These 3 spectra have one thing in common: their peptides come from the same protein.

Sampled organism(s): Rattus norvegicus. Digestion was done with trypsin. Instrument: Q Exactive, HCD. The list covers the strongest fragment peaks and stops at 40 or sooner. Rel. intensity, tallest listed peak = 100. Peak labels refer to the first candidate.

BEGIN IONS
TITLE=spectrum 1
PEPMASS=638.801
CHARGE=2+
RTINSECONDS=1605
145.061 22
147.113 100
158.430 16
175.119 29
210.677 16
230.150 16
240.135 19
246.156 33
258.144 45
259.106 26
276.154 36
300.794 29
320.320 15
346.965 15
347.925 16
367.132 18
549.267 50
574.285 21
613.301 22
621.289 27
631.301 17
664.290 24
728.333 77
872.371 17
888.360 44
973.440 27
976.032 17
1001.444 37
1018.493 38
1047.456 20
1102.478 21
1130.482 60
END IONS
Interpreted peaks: 147.113 y1, 276.154 y2, 549.267 y4, 664.290 y5, 1018.493 y8, 145.061 b2, 259.106 b3, 613.301 b6, 728.333 b7, 888.360 b8, 1001.444 b9, 1130.482 b10, 258.144 y2-H2O
Proposed peptide: SGNPTRN(+0.98)C(+57.02)LEK (secure)

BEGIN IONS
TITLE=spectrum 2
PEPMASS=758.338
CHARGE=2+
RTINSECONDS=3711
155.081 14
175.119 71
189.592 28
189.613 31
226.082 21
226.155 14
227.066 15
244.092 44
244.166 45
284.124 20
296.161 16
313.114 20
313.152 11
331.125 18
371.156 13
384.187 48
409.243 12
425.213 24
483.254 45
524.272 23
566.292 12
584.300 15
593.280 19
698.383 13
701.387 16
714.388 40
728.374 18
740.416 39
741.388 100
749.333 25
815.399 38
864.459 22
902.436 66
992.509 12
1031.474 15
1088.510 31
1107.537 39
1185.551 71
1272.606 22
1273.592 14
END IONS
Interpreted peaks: 175.119 y1, 425.213 y3, 728.374 y6, 815.399 y7, 902.436 y8, 1031.474 y9, 1088.510 y10, 1185.551 y11, 593.280 y11++, 244.092 b2, 331.125 b3, 226.082 b2-H2O, 227.066 b2-NH3, 313.114 b3-H2O, 749.333 p-H2O++, 155.081 internal-PG, 284.124 internal-PGQ(+0.98), 371.156 internal-SPGQ(+0.98)
Proposed peptide: QDSPGQ(+0.98)SSGFVYSR (secure)

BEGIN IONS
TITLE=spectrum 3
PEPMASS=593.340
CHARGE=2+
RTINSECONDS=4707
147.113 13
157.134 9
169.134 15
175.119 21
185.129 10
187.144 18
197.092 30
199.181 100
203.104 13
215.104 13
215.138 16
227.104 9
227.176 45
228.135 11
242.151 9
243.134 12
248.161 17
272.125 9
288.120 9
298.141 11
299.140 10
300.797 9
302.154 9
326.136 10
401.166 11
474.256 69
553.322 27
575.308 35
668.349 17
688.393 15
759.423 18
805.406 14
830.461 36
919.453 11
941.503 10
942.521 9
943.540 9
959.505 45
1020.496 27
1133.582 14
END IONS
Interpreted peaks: 147.113 y1, 248.161 y2, 474.256 y4, 575.308 y5, 688.393 y6, 759.423 y7, 830.461 y8, 959.505 y9, 227.176 b2, 941.503 y9-H2O, 199.181 a2, 157.134 internal-AI-CO, 185.129 internal-AI, 187.144 internal-IT-CO, 215.138 internal-IT, 227.104 internal-PQ(+0.98), 243.134 internal-LE, 272.125 internal-EAA
Proposed peptide: LLEAAITPQ(+0.98)TK (secure)

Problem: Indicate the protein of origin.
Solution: Cystathionine gamma-lyase (Cth, P18757).

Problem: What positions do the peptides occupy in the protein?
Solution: QDSPGQSSGFVYSR (48-61), SGNPTRNCLEK (62-72), LLEAAITPQTK (141-151).

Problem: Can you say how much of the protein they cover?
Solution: A total of 36 of 398 residues (9%).